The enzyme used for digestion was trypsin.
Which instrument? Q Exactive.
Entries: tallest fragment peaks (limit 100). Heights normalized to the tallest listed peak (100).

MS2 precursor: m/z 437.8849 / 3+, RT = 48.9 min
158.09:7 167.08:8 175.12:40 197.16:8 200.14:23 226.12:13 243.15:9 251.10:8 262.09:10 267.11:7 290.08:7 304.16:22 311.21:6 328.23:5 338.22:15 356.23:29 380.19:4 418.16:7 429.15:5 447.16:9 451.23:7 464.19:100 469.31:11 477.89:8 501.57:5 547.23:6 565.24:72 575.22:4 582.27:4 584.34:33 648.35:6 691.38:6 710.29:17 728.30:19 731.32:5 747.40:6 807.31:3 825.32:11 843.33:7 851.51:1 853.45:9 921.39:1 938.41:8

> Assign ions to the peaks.
175.12 (y1 +R), 304.16 (y2 +E), 464.19 (y3 +C[Carbamidomethyl]), 565.24 (y4 +T), 728.30 (y5 +Y), 843.33 (y6 +D), 243.15 (b2 +KN), 356.23 (b3 +I), 469.31 (b4 +L), 584.34 (b5 +D), 747.40 (b6 +Y), 158.09 (y1-NH3), 447.16 (y3-NH3), 547.23 (y4-H2O), 710.29 (y5-H2O), 825.32 (y6-H2O), 938.41 (y7-H2O), 226.12 (b2-NH3), 338.22 (b3-H2O), 328.23 (a3), 262.09 (internal-TC[Carbamidomethyl]), 290.08 (internal-C[Carbamidomethyl]E)

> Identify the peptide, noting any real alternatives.
KNILDYTC[Carbamidomethyl]ER [firm]

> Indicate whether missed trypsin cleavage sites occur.
The chain stayed uncut after K1, which makes 1.

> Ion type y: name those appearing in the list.
y1, y2, y3, y4, y5 and y6.

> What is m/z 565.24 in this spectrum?
The peak at m/z 565.24 is assigned to y4, which represents the last 4 residues (TCER), charge 1+.